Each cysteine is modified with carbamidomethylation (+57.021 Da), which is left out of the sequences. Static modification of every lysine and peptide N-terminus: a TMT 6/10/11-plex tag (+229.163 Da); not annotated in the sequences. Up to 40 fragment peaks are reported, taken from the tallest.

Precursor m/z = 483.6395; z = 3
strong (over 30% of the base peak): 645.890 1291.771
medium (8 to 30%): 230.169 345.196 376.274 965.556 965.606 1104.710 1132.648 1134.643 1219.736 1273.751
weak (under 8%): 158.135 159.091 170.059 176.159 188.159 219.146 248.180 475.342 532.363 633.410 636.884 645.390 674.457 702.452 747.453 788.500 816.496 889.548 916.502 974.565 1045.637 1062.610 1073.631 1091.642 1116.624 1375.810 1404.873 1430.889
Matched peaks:
376.27	y1 +K
475.34	y2 +V
532.36	y3 +G
633.41	y4 +T
747.45	y5 +N
1104.71	y6 +K
345.20	b1 +D
702.45	b2 +K
816.50	b3 +N
974.57	b5 +TG
1073.63	b6 +V
674.46	a2
788.50	a3
1045.64	a6
230.17	intact tag
Peptide: DKNTGVK
Probability correct: 99%
Calculated mass: 1447.8967 Da
Precursor mass error: -0.0 ppm
Explained intensity: 28%
Bond coverage: 6 of 6
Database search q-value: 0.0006
Species: Nematostella vectensis

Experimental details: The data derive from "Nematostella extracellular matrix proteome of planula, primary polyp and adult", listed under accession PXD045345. The biological source of the sample is Nematostella vectensis. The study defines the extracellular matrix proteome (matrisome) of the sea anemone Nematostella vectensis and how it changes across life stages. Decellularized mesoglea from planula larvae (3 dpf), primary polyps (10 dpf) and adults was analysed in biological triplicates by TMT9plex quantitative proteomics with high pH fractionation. The sample: material: decellularized mesoglea (extracellular matrix). The digestion used trypsin. Instrument: Q Exactive.